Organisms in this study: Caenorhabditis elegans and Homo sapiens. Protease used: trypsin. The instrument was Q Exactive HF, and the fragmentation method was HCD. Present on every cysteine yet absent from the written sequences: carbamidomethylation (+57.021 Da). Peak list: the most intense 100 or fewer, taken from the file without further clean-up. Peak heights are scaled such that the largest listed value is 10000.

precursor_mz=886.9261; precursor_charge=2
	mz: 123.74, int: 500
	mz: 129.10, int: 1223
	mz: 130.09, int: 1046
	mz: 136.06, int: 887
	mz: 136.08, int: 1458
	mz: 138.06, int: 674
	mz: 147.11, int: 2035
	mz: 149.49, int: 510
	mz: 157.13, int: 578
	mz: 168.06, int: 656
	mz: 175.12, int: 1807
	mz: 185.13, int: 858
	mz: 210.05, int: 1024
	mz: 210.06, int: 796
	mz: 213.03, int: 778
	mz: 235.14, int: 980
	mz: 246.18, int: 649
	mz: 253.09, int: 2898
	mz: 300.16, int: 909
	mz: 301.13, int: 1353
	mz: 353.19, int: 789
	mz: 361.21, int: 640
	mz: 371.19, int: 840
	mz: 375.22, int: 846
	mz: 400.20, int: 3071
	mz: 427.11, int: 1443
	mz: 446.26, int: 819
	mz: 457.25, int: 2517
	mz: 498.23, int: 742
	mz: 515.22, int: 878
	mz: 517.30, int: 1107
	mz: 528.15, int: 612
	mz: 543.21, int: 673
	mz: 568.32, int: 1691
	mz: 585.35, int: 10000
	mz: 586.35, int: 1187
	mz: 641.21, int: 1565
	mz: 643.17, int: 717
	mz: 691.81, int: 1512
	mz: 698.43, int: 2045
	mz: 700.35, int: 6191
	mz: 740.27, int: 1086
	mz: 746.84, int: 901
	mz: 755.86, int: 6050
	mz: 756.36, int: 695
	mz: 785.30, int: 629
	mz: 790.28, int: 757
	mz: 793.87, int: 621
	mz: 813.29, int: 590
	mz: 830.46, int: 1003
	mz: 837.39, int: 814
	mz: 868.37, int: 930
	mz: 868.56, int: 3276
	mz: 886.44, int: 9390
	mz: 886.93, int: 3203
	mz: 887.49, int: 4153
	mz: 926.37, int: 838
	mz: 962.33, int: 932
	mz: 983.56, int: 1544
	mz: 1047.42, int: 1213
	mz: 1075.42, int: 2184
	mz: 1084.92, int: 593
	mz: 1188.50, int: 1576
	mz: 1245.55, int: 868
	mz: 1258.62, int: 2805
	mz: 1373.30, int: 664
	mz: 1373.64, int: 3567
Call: VYHDCDDGIIPGQRK (secure, 99%)
PTMs: only the fixed ones
Elemental formula: C75H117N23O25S
Monoisotopic mass: 1771.8312 Da
Precursor mass error: +3.7 ppm
Backbone bonds with an ion: 9 of 14
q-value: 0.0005
Source protein: Transthyretin-like family protein (ttr-51, O62289)
Location: 85-99
Observed mass: 1771.838 Da
Order taken from the database: C5-D6, D7-G8, P11-R14
Assignments: 129.10 [y1-H2O] | 130.09 [y1-NH3] | 136.08 [immonium Y] | 147.11 [y1] | 235.14 [a2] | 253.09 [HD internal] | 301.13 [YH internal] | 400.20 [b3] | 515.22 [b4] | 528.15 [HDCD internal] | 568.32 [y5-NH3] | 585.35 [y5] | 586.35 [y5 isotope] | 698.43 [y6] | 746.84 [y13-H2O^2] | 755.86 [y13^2] | 756.36 [y13^2 isotope] | 790.28 [b6] | 837.39 [y14^2] | 962.33 [b8] | 983.56 [y9] | 1047.42 [a9] | 1075.42 [b9] | 1188.50 [b10] | 1258.62 [y11] | 1373.64 [y12]